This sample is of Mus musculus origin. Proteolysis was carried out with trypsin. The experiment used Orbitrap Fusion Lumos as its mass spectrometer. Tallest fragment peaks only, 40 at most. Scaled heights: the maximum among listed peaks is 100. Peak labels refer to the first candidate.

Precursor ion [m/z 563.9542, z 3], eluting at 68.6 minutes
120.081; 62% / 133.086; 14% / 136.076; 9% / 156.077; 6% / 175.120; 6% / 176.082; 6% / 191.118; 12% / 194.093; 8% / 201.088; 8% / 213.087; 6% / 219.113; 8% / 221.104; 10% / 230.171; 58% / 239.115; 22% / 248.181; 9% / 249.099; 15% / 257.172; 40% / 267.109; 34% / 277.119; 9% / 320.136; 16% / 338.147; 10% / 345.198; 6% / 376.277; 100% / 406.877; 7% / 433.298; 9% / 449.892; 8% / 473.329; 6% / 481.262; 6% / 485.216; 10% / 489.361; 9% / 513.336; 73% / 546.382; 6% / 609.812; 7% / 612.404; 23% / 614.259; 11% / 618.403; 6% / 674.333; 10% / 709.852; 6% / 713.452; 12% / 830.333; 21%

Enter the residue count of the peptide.
A total of 12 residues.

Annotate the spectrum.
* 120.081 = immonium F
* 191.118 = int(AF-CO)
* 201.088 = int(EA)
* 219.113 = int(AF)
* 230.171 = whole tag
* 239.115 = a2
* 249.099 = b2-H2O
* 257.172 = y2++
* 267.109 = b2
* 277.119 = int(FE)
* 320.136 = b3-H2O
* 338.147 = b3
* 376.277 = y1
* 485.216 = b4
* 513.336 = y2
* 612.404 = y3
* 614.259 = b5
* 713.452 = y4
* 830.333 = b7

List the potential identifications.
1. HEAFETDFTVHK[TMT6plex] - 99%

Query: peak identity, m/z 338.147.
m/z 338.147 = b3; the first 3 residues (HEA), charge 1+.

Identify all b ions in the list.
b2, b3, b4, b5 and b7.

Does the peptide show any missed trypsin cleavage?
None.